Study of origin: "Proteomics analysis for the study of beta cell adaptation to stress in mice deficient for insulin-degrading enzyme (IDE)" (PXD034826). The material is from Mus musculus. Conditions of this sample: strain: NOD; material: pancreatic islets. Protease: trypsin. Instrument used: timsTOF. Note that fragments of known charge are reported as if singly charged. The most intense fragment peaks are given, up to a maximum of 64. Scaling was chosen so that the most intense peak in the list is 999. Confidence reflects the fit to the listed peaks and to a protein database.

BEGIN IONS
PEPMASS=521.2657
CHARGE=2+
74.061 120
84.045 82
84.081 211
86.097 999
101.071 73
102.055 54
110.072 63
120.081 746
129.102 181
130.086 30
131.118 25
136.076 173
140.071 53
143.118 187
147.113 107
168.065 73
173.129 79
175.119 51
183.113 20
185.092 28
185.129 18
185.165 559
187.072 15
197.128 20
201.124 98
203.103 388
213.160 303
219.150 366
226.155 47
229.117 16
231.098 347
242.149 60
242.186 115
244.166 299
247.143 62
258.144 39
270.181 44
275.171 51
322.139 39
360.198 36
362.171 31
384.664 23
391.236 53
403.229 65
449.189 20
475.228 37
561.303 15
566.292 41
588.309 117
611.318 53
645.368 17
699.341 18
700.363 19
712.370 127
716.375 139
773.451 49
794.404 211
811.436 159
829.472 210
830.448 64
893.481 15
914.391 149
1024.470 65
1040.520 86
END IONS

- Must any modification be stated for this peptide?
  No, nothing to report.

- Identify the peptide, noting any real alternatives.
  TEVTGYFPK
Match probability: 99%
Other candidates: none in contention

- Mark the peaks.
  147.113 is y1+; 244.166 is y2+; 391.236 is y3+; 611.318 is y5+; 712.370 is y6+; 811.436 is y7+; 231.098 is b2+; 129.102 is y1-H2O+; 130.086 is y1-NH3+; 226.155 is y2-H2O+; 794.404 is y7-NH3+; 74.061 is a1+; 203.103 is a2+; 258.144 is internal VTG; 322.139 is internal TGY; 84.045 is immonium E-H2O; 84.081 is immonium K-NH3; 102.055 is immonium E; 120.081 is immonium F; 136.076 is immonium Y

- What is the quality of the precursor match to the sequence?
  From the calculated m/z, 521.2662, an error of -1.0 ppm follows.